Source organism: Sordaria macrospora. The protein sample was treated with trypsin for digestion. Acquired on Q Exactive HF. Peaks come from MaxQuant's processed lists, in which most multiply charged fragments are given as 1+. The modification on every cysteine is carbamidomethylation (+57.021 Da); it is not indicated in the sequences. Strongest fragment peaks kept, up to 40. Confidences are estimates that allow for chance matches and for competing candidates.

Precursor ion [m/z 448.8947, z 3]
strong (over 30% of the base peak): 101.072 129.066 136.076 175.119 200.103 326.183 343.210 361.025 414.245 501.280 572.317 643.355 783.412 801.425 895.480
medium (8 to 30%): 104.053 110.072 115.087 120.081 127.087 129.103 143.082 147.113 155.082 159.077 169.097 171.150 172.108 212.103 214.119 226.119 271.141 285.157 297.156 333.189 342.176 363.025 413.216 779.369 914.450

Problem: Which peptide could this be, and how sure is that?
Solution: GAAAAAMGTAASAPAR [99%]

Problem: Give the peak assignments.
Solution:
501.280	y5
572.317	y6
343.210	y3
129.066	b2
200.103	b3
175.119	y1
643.355	y7
414.245	y4
783.412	y9-H2O
101.072	a2
326.183	y3-NH3
801.425	y9
214.119	AAA internal
143.082	AA internal
271.141	b4
115.087	AA-CO internal
104.053	M immonium
169.097	AP internal
914.450	y10-H2O
172.108	y3^2
413.216	b6
342.176	b5
159.077	GT internal
285.157	AAAA internal

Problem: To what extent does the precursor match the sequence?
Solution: The calculated m/z comes out at 448.8945, for an error of +0.5 ppm.

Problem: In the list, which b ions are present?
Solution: b2, b3, b4, b5 and b6.

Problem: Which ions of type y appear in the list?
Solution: y1, y3, y4, y5, y6, y7 and y9.

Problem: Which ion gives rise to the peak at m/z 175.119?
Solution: The annotation at m/z 175.119 is y1, which stands for the last residue (R), charge 1+.